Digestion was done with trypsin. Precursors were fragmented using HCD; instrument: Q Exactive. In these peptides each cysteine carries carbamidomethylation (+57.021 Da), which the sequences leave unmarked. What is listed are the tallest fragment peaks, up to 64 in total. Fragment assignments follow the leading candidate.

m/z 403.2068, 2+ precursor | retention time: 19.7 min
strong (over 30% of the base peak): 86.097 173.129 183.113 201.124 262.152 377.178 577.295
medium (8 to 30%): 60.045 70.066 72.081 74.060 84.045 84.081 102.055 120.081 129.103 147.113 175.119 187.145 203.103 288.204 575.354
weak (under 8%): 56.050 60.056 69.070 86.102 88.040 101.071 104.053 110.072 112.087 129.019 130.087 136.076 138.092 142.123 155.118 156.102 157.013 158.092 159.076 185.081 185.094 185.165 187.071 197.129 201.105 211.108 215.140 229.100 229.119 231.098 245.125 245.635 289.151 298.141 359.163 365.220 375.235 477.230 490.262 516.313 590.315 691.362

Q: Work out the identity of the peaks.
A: 60.05 (imm S), 72.08 (imm V), 84.05 (imm E-H2O), 86.10 (imm L/I), 88.04 (imm D), 102.06 (a1), 112.09 (imm R-NH3), 158.09 (y1-NH3), 175.12 (y1), 201.12 (a2), 211.11 (b2-H2O), 229.12 (b2), 245.13 (y2-NH3), 245.64 (y4^2+), 262.15 (y2), 289.15 (y5^2+), 298.14 (b3-H2O), 377.18 (y3), 490.26 (y4), 577.30 (y5)

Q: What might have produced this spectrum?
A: EVSLDSR
Probability: 0.99